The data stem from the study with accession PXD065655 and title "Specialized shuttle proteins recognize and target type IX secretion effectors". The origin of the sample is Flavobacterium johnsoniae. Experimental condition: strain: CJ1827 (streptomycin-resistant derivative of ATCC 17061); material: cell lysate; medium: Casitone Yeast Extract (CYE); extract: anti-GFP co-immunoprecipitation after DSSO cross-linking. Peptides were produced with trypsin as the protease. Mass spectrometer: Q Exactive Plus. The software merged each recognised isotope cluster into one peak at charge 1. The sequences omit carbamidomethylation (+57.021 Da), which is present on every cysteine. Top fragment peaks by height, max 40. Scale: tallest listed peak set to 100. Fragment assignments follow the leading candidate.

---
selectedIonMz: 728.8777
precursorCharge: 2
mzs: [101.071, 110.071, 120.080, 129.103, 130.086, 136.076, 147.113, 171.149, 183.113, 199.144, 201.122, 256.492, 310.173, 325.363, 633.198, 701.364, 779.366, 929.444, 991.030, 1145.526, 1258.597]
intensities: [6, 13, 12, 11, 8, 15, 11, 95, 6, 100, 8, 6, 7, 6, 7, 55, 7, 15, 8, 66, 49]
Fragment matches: y1 +K at 147.113 | y2 +Y at 310.173 | y5 +PFF at 701.364 | y7 +NN at 929.444 | y9 +SE at 1145.526 | y10 +L at 1258.597 | b2 +VV at 199.144 | y1-H2O at 129.103 | y1-NH3 at 130.086 | a2 at 171.149 | internal-LS-H2O at 183.113 | internal-LS at 201.122 | imm(F) at 120.080 | imm(Y) at 136.076
Sequence: VVLSENNPFFYK, 99%
PTMs: none
Theoretical neutral mass: 1455.7398 Da
Intensity explained: 90%
Neutral mass: 1455.741 Da
Order not shown by the fragments: S4-E5, P8-F10